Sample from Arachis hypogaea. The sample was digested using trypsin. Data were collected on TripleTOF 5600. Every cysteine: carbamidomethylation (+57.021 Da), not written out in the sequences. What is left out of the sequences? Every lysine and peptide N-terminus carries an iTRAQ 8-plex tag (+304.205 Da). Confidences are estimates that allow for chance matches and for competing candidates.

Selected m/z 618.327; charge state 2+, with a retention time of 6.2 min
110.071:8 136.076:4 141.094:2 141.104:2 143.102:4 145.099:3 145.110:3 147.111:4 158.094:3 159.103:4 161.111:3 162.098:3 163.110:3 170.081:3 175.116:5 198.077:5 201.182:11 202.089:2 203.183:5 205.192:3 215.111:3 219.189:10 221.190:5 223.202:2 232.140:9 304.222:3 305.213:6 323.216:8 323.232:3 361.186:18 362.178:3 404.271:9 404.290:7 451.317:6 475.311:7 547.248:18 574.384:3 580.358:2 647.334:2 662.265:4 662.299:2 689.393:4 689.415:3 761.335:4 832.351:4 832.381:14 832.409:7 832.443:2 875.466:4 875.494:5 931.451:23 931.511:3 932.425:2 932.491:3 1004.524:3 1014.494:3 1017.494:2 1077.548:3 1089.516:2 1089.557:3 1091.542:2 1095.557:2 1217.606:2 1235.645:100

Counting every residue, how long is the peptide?
Peptide length = 9 residues.

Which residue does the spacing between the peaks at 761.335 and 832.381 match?
A residue mass of 71.037, that of alanine (A), matches the observed gap of 71.046.

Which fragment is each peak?
158.094 y(1)-NH3, 175.116 y(1), 215.111 y(2)-NH3, 232.140 y(2), 305.213 cleaved tag, 361.186 y(3), 475.311 b(2), 547.248 y(5), 574.384 b(3), 662.265 y(6), 689.415 b(4), 761.335 y(7), 832.381 y(8), 875.466 b(6), 1004.524 b(7), 1235.645 precursor

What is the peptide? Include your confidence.
VAVDADEGR, almost certain

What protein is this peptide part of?
Importin subunit alpha (Ahy_Scaffold6g108188, A0A444WPU7), residues 18 to 26; the same sequence is also encoded elsewhere (other genes: 1).

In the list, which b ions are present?
b2, b3, b4, b6 and b7.